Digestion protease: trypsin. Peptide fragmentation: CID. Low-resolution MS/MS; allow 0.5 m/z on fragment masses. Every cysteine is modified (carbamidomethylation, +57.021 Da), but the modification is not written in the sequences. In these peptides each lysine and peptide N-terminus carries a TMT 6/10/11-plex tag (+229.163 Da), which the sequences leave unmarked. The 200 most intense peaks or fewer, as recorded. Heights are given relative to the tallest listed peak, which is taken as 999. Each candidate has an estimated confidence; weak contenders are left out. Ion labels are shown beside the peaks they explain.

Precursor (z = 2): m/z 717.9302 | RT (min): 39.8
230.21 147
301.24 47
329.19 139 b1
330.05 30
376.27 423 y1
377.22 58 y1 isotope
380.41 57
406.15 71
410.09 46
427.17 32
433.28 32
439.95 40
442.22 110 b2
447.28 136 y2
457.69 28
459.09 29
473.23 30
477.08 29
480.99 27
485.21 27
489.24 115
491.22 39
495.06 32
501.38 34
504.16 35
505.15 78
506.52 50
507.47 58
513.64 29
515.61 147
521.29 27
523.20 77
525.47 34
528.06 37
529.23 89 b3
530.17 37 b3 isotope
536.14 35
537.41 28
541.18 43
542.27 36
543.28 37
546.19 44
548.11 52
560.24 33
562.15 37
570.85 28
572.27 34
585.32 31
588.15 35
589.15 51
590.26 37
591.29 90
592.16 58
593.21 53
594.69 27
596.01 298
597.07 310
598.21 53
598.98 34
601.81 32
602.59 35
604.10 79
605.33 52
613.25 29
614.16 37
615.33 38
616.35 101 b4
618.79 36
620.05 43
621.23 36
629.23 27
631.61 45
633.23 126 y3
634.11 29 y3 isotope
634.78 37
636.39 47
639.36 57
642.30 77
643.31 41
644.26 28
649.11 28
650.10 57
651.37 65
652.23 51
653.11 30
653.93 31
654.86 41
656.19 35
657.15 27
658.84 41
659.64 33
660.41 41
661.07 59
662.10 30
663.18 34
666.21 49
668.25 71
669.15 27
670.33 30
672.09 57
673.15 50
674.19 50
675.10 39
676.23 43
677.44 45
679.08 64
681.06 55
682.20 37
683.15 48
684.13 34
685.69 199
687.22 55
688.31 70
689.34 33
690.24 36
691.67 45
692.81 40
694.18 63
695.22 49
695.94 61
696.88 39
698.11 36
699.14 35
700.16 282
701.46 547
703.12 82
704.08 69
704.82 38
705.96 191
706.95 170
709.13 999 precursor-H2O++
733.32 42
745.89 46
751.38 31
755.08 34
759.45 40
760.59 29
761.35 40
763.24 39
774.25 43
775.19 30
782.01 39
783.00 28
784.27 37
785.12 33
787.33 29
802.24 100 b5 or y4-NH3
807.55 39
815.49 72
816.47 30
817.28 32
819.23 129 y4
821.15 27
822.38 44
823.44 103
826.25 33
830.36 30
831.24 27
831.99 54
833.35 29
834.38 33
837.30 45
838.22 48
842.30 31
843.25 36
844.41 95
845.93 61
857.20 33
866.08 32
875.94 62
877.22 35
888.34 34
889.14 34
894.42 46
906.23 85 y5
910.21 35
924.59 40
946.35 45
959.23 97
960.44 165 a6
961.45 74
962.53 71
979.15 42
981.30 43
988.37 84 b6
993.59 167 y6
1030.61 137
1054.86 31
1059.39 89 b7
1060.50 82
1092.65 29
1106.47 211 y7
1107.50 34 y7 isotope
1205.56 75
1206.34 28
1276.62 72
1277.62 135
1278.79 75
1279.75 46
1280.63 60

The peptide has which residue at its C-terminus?
Lysine, written K.

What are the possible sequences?
1. VLSSWWAK (confident, 99%)

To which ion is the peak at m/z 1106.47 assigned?
That peak, m/z 1106.47, is y7: the last 7 residues (LSSWWAK), charge 1+.

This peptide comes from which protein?
DnaJ homolog subfamily C member 5 (DNAJC5, Q9H3Z4), residues 100 to 107.

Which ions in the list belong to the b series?
b1, b2, b3, b4, b6 and b7.

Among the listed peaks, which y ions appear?
y1, y2, y3, y4, y5, y6 and y7.